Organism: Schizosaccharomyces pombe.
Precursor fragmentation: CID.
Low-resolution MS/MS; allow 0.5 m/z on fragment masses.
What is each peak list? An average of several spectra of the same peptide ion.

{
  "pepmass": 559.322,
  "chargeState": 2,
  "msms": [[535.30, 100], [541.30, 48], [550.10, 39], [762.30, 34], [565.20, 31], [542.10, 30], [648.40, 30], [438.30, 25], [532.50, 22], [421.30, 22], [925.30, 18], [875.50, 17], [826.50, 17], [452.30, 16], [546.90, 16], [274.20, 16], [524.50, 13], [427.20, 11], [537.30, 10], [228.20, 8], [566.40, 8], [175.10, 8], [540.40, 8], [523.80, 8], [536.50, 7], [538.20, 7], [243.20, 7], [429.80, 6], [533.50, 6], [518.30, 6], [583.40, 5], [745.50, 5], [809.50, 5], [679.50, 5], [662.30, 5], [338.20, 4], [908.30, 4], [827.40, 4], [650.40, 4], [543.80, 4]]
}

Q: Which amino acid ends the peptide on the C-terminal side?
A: R, arginine.

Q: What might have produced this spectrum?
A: {"ELLNINFVR": "near certain"}

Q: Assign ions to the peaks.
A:
y1: 175.10
b2: 243.20
y2: 274.20
b3-H2O: 338.20
y3: 421.30
y7++: 438.30
b4-H2O: 452.30
y4-NH3: 518.30
y4: 535.30
precursor-H2O++: 550.10
b5: 583.40
y5: 648.40
b6-H2O: 679.50
y6-NH3: 745.50
y6: 762.30
b7-H2O: 826.50
y7: 875.50

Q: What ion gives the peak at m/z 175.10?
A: m/z: 175.10 | Ion: y1 | Description: the last residue (R), charge 1+

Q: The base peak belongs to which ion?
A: At m/z 535.30: y4, corresponding to the last 4 residues (NFVR), charge 1+.

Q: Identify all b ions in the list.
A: b2 and b5.